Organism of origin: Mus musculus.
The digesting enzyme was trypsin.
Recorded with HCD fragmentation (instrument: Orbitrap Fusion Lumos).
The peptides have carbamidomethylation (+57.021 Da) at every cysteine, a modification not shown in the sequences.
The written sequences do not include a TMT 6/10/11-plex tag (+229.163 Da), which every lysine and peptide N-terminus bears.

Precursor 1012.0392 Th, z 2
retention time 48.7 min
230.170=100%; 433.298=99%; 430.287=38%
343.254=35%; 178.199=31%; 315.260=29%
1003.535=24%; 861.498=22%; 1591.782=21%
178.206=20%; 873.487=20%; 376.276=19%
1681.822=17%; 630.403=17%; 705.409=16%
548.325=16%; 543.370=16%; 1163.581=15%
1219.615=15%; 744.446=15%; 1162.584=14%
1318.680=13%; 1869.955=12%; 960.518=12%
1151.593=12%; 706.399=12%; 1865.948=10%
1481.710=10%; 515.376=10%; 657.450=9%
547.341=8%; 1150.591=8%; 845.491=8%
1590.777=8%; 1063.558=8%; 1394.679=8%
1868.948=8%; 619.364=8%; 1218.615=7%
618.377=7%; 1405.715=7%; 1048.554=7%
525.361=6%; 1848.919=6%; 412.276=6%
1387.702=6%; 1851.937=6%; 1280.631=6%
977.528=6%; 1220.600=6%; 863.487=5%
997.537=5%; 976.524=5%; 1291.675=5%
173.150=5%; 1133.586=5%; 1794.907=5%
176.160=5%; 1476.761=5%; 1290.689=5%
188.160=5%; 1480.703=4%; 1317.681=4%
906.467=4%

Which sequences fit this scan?
1) ISLSNESSN[Deamidated]GVSANGK, 98%

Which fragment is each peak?
cleaved tag	230.170
a1	315.260
b1	343.254
y1	376.276
b2-H2O	412.276
b2	430.287
y2	433.298
a3	515.376
b3-H2O	525.361
b3	543.370
y3	547.341
y4	618.377
b4	630.403
y5	705.409
b5	744.446
a6	845.491
y7	861.498
b6	873.487
b7	960.518
y8	976.524
y8+i	977.528
precursor-NH3²⁺	1003.535
y9	1063.558
y10	1150.591
b9	1162.584
b9+i	1163.581
b11	1318.680
b12-H2O	1387.702
y13	1480.703
b14	1590.777